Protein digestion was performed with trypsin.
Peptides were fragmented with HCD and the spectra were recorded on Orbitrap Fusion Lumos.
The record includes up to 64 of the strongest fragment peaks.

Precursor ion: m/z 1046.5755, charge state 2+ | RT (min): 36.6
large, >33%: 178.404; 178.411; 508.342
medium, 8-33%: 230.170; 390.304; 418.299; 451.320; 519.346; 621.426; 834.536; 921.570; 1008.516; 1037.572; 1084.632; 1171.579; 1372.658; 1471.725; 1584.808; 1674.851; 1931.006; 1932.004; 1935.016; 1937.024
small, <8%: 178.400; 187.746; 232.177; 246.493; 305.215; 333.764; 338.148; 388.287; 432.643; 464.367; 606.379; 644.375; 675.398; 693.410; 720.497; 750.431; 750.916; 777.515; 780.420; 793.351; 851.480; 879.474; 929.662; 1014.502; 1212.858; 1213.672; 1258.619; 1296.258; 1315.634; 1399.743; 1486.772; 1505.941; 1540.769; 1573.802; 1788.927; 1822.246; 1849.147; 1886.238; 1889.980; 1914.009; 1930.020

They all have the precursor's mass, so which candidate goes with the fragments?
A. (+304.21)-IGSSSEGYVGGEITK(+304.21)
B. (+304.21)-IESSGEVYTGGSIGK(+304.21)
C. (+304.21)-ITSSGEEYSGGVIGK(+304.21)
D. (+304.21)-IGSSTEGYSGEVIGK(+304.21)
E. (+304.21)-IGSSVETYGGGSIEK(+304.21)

(+304.21)-ITSSGEEYSGGVIGK(+304.21), option C. The b and y ion matches total 4 for A, 7 for B, 26 for C, 12 for D and 3 for E.

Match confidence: 0.99
Labelled peaks:
305.215: tag ion
390.304: a1
418.299: b1
451.320: y1
508.342: y2
519.346: b2
606.379: b3
621.426: y3
675.398: b4-H2O
693.410: b4
720.497: y4
750.431: b5
777.515: y5
834.536: y6
851.480: a6
879.474: b6
921.570: y7
1008.516: b7
1037.572: precursor-H2O²⁺
1084.632: y8
1171.579: b8
1213.672: y9
1258.619: b9
1315.634: b10
1372.658: b11
1399.743: y11
1471.725: b12
1486.772: y12
1573.802: y13
1584.808: b13
1674.851: y14